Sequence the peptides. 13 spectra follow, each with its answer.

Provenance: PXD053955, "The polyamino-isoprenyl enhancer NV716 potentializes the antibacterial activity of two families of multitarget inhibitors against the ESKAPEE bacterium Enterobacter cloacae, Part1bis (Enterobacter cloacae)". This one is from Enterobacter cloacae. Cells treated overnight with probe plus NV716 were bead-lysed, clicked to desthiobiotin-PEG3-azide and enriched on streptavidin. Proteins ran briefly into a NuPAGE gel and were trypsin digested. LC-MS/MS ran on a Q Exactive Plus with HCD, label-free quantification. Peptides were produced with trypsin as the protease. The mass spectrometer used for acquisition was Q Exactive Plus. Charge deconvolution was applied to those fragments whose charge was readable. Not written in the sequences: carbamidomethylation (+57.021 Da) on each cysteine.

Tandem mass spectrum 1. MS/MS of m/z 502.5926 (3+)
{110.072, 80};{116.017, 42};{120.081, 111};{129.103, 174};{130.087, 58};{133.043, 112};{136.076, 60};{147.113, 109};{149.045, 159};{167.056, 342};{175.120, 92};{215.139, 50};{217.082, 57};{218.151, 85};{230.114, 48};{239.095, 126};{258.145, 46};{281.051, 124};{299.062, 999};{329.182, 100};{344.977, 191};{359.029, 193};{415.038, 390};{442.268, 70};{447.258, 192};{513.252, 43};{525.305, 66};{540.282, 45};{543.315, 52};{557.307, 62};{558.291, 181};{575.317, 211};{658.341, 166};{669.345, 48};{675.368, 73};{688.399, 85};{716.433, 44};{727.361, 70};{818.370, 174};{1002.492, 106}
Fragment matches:
* 147.113 = y1+
* 218.151 = y2+
* 447.258 = y4+
* 575.317 = y5+
* 688.399 = y6+
* 329.182 = b3+
* 442.268 = b4+
* 543.315 = b5+
* 658.341 = b6+
* 818.370 = b7+
* 129.103 = y1-H2O+
* 130.087 = y1-NH3+
* 557.307 = y5-H2O+
* 558.291 = y5-NH3+
* 525.305 = b5-H2O+
* 133.043 = imm C(cam)
ID: KAELTDCLQTQAK, 0.99

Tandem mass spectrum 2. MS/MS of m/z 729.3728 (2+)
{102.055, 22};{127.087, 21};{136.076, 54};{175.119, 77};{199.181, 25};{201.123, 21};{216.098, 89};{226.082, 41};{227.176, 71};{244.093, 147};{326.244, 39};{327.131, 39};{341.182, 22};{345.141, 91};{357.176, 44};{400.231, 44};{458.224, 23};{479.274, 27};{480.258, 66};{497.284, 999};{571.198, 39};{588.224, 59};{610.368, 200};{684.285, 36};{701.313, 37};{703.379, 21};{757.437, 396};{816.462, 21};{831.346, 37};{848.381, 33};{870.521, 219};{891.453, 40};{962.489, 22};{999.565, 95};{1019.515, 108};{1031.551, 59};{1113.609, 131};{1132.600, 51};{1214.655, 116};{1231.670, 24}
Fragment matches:
* 175.119 = y1+
* 400.231 = y4+
* 497.284 = y5+
* 610.368 = y6+
* 757.437 = y7+
* 870.521 = y8+
* 999.565 = y9+
* 1113.609 = y10+
* 1214.655 = y11+
* 244.093 = b2+
* 345.141 = b3+
* 588.224 = b5+
* 701.313 = b6+
* 848.381 = b7+
* 480.258 = y5-NH3+
* 226.082 = b2-H2O+
* 327.131 = b3-H2O+
* 571.198 = b5-NH3+
* 684.285 = b6-NH3+
* 216.098 = a2+
* 357.176 = NEL internal
* 458.224 = TNEL internal
* 102.055 = imm E
ID: NETNELFIPPGAR, 0.99

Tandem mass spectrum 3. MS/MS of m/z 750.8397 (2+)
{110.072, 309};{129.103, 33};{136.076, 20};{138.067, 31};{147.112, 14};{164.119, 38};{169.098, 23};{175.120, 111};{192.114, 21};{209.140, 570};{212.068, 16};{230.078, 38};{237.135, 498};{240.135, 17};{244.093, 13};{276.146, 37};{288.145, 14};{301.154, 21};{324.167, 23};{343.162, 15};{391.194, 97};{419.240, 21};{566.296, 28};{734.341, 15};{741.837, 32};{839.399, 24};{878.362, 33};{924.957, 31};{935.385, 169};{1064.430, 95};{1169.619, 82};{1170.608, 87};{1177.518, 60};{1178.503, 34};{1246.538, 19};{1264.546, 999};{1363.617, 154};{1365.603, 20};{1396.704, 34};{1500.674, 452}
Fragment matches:
* 175.120 = y1+
* 391.194 = y3+
* 878.362 = y7+
* 935.385 = y8+
* 1064.430 = y9+
* 1177.518 = y10+
* 1264.546 = y11+
* 1363.617 = y12+
* 237.135 = b2+
* 324.167 = b3+
* 566.296 = b5+
* 1246.538 = y11-H2O+
* 419.240 = b4-H2O+
* 734.341 = b7-H2O+
* 209.140 = a2+
* 741.837 = precursor-H2O++
* 1500.674 = precursor+
* 244.093 = GEG internal
* 110.072 = imm H
ID: HVSLEGEGWDTDR, 0.99
Protein: Aminopeptidase PepB (pepB, A0A7H8UEH3) | Residues: 58-70 | Protein's organism: Enterobacter cloacae

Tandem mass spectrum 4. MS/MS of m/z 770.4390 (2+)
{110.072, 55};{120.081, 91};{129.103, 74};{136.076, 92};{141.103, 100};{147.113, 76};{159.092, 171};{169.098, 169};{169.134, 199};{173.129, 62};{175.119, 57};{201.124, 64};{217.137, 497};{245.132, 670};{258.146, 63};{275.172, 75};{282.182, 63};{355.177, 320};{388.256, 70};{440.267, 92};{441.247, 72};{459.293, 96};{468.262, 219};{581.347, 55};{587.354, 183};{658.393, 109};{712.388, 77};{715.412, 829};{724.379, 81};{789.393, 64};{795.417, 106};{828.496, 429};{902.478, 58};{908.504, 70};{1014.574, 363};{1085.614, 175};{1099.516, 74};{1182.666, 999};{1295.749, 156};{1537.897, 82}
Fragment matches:
* 147.113 = y1+
* 275.172 = y2+
* 388.256 = y3+
* 459.293 = y4+
* 587.354 = y6+
* 658.393 = y7+
* 715.412 = y8+
* 828.496 = y9+
* 1014.574 = y10+
* 1085.614 = y11+
* 1182.666 = y12+
* 1295.749 = y13+
* 245.132 = b2+
* 712.388 = b6+
* 129.103 = y1-H2O+
* 258.146 = y2-NH3+
* 217.137 = a2+
* 141.103 = PA-CO internal
* 169.098 = PA internal
* 282.182 = LPA internal
* 355.177 = PAW internal
* 468.262 = LPAW internal
* 159.092 = imm W
ID: LMLPAWLGAGAALQK, 0.99

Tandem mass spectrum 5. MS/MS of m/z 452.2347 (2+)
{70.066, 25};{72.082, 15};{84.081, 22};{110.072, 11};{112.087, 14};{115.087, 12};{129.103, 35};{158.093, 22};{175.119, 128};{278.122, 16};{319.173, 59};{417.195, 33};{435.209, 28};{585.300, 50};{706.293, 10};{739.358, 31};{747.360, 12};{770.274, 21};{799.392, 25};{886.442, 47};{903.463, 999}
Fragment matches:
* 175.119 = y1+
* 319.173 = y3+
* 747.360 = y7+
* 585.300 = b5+
* 158.093 = y1-NH3+
* 903.463 = precursor+
* 112.087 = imm R-NH3
ID: RELADGSR, 0.90

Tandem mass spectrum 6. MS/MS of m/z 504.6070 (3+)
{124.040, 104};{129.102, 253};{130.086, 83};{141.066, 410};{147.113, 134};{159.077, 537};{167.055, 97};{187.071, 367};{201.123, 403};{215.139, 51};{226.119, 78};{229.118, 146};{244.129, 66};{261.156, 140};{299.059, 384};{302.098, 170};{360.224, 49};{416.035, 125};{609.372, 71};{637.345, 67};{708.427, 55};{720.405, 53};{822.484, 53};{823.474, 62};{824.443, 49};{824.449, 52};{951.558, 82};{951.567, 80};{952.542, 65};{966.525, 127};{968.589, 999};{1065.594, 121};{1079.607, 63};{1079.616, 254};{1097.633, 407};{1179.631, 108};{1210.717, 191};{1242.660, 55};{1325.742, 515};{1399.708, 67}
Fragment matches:
* 147.113 = y1+
* 261.156 = y2+
* 360.224 = y3+
* 968.589 = y8+
* 1097.633 = y9+
* 1210.717 = y10+
* 1325.742 = y11+
* 187.071 = b2+
* 302.098 = b3+
* 129.102 = y1-H2O+
* 130.086 = y1-NH3+
* 244.129 = y2-NH3+
* 951.558 = y8-NH3+
* 1079.616 = y9-H2O+
* 159.077 = a2+
* 201.123 = DI-CO internal
* 229.118 = DI internal
* 609.372 = PLRLE internal
ID: GEDIEPLRLEVNK, 0.99
Protein: Serine--tRNA ligase (serS, A0A7H8UIK7) | Residues: 65-77 | Protein's organism: Enterobacter cloacae

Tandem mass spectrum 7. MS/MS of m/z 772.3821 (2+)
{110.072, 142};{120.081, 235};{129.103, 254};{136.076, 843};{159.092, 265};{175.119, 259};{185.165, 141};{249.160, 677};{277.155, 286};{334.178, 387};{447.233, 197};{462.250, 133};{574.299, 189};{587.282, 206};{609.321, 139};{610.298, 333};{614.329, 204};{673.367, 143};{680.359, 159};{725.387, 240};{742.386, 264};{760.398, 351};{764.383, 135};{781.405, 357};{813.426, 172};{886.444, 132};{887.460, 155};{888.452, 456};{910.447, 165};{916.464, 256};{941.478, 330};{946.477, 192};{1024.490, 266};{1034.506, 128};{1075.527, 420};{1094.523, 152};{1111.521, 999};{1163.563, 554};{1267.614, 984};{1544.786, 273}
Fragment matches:
* 175.119 = y1+
* 462.250 = y4+
* 609.321 = y5+
* 680.359 = y6+
* 781.405 = y7+
* 910.447 = y8+
* 1024.490 = y9+
* 1111.521 = y10+
* 1267.614 = y12+
* 277.155 = b2+
* 334.178 = b3+
* 764.383 = y7-NH3+
* 249.160 = a2+
* 120.081 = imm F
* 136.076 = imm Y
ID: YIGVSNETAFGVMR, 0.99

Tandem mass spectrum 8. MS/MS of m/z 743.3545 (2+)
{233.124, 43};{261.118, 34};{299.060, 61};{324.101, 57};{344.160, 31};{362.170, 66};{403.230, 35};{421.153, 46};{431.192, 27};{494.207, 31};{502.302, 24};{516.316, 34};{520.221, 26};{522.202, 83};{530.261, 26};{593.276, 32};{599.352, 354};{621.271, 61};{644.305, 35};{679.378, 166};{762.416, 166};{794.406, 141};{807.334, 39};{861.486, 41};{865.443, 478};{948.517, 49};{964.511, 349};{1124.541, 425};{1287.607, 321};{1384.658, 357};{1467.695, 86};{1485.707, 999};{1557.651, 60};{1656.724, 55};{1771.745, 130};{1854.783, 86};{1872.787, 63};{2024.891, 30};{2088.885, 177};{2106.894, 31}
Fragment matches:
* 403.230 = y3+
* 516.316 = y4+
* 679.378 = y5+
* 794.406 = y6+
* 865.443 = y7+
* 964.511 = y8+
* 1124.541 = y9+
* 1287.607 = y10+
* 644.305 = y10++
* 1384.658 = y11+
* 362.170 = b3+
* 522.202 = b4+
* 621.271 = b5+
* 807.334 = b7+
* 344.160 = b3-H2O+
* 494.207 = a4+
* 593.276 = a5+
* 1485.707 = precursor+
* 324.101 = YC internal
* 421.153 = PYC internal
* 520.221 = PYCV internal
ID: TPYCVADYLLDR, 0.99

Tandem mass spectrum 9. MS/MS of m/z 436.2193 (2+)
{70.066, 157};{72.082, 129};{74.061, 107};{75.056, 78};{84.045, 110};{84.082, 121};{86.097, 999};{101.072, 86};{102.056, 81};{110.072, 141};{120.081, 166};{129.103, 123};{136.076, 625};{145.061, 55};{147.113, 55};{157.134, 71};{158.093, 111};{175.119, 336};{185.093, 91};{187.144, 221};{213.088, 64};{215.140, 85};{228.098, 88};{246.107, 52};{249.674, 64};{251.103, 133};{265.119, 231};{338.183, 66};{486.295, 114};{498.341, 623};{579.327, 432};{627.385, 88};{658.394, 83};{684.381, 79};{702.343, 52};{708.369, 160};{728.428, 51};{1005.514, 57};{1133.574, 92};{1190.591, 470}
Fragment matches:
* 175.119 = y1+
* 579.327 = y5+
* 708.369 = y6+
* 158.093 = y1-NH3+
* 265.119 = a2+
* 84.045 = imm E-H2O
* 86.097 = imm L/I
* 102.056 = imm E
* 136.076 = imm Y
ID: YEGYIAR, 0.95

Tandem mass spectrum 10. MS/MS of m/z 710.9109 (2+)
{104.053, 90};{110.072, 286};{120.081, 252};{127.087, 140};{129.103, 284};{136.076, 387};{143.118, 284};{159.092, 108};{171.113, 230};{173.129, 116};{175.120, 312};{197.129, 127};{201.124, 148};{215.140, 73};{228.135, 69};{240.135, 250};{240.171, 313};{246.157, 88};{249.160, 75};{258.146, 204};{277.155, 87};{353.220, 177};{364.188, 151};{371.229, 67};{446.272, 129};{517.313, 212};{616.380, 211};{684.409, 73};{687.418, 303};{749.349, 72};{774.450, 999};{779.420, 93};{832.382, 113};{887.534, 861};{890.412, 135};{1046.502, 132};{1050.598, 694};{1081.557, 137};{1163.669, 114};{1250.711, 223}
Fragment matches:
* 175.120 = y1+
* 446.272 = y4+
* 517.313 = y5+
* 616.380 = y6+
* 687.418 = y7+
* 774.450 = y8+
* 887.534 = y9+
* 1050.598 = y10+
* 1250.711 = y12+
* 171.113 = b2+
* 258.146 = b3+
* 371.229 = b4+
* 240.135 = b3-H2O+
* 353.220 = b4-H2O+
* 143.118 = a2+
* 173.129 = SL-CO internal
* 201.124 = SL internal
* 249.160 = LY-CO internal
* 277.155 = LY internal
* 364.188 = SLY internal
* 136.076 = imm Y
ID: AVSLYLSAVAATVR, 0.99
Protein: Small ribosomal subunit protein uS2 (rpsB, A0A176X538) | Residues: 209-222 | Protein's organism: Enterobacter cloacae

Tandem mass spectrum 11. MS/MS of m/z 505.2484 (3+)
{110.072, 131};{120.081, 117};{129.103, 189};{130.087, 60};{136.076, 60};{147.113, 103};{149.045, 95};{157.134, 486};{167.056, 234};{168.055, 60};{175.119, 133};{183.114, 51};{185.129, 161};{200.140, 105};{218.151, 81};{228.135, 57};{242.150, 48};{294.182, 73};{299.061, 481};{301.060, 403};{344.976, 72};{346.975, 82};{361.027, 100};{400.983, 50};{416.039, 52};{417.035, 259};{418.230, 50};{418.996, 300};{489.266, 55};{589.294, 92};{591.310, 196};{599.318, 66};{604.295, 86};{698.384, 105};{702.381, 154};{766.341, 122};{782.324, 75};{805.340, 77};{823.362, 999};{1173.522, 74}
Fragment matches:
* 147.113 = y1+
* 218.151 = y2+
* 418.230 = y4+
* 489.266 = y5+
* 604.295 = y6+
* 1173.522 = y11+
* 228.135 = b2+
* 129.103 = y1-H2O+
* 130.087 = y1-NH3+
* 200.140 = a2+
* 110.072 = imm H
ID: LNIHVEGM[Oxidation]DAAEAK, 0.90

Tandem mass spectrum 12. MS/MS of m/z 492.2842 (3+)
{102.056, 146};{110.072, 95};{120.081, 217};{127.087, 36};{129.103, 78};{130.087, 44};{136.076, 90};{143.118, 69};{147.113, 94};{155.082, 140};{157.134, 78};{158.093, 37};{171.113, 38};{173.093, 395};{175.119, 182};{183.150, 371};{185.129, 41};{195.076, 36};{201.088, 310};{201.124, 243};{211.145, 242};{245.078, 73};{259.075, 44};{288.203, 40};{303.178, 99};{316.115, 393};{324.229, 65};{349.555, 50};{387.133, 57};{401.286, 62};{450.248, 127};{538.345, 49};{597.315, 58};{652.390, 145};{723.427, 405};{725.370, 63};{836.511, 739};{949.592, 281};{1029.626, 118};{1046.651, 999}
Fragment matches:
* 175.119 = y1+
* 288.203 = y2+
* 401.286 = y3+
* 538.345 = y4+
* 652.390 = y5+
* 723.427 = y6+
* 836.511 = y7+
* 949.592 = y8+
* 1046.651 = y9+
* 201.088 = b2+
* 316.115 = b3+
* 158.093 = y1-NH3+
* 1029.626 = y9-NH3+
* 173.093 = a2+
* 157.134 = LA-CO internal
* 183.150 = IP-CO internal
* 185.129 = LA internal
* 211.145 = IP internal
* 245.078 = ED internal
* 324.229 = IPL internal
* 102.056 = imm E
* 110.072 = imm H
ID: AEDIPLLANHLLR, 0.99

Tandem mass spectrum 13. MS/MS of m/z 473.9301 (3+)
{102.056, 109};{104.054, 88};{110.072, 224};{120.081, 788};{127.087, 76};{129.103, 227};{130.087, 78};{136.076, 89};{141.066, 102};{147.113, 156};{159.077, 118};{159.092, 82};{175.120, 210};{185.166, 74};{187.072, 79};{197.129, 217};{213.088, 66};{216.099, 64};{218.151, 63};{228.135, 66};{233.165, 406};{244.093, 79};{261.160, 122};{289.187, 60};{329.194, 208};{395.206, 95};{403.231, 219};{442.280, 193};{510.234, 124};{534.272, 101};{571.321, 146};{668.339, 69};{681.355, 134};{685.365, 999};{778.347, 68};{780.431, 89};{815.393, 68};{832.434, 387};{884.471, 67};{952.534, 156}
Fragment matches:
* 147.113 = y1+
* 218.151 = y2+
* 289.187 = y3+
* 952.534 = y8+
* 832.434 = b7+
* 129.103 = y1-H2O+
* 130.087 = y1-NH3+
* 571.321 = y5-NH3+
* 815.393 = b7-NH3+
* 102.056 = imm E
* 110.072 = imm H
* 159.092 = imm W
ID: QEPLHQVWLAAK, 0.90
Protein: Iron-sulfur cluster assembly protein CyaY (cyaY, A0A330G573) | Residues: 54-65 | Protein's organism: Enterobacter cloacae